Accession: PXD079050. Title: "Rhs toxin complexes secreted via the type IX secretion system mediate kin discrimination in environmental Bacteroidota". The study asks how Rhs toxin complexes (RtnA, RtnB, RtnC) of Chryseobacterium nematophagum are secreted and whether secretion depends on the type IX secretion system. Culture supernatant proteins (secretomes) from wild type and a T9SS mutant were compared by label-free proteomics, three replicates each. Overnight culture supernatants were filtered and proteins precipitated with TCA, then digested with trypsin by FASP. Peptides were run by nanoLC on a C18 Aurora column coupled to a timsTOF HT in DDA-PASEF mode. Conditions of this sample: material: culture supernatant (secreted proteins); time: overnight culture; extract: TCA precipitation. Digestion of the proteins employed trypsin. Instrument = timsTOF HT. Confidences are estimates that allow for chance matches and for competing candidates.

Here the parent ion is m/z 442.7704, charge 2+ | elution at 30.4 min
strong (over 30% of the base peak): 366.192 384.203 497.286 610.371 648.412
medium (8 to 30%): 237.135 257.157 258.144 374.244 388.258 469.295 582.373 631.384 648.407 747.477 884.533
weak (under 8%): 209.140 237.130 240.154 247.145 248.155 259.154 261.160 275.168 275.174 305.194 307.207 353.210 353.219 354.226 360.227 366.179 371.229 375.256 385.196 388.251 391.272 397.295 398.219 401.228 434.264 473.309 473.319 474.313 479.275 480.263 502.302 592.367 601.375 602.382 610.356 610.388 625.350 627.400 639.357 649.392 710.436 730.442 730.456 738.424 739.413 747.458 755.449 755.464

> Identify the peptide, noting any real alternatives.
HVFIIQK, 99%

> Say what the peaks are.
b4+: 497.29
b3+: 384.20
b3-H2O+: 366.19
b5+: 610.37
a4+: 469.30
y5+: 648.41
parent+: 884.53
y6+: 747.48
a5+: 582.37
y5-NH3+: 631.38
b2+: 237.14
y3+: 388.26
y2-NH3+: 258.14
y6++: 374.24
internal VFI: 360.23
y6-NH3+: 730.46
y3-NH3+: 371.23
y2+: 275.17
internal FI: 261.16
b4-H2O+: 479.28
internal FIIQ: 502.30
internal VF: 247.15
a2+: 209.14
b6+: 738.42
b5-H2O+: 592.37
parent-NH3++: 434.26
internal VFII: 473.31
a6+: 710.44

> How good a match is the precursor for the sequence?
A theoretical m/z of 442.7713 puts the error at -1.9 ppm.

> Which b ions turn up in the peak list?
b2, b3, b4, b5 and b6.

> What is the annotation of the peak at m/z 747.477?
m/z 747.477 is due to y6+, that is, the last 6 residues (VFIIQK), charge 1+.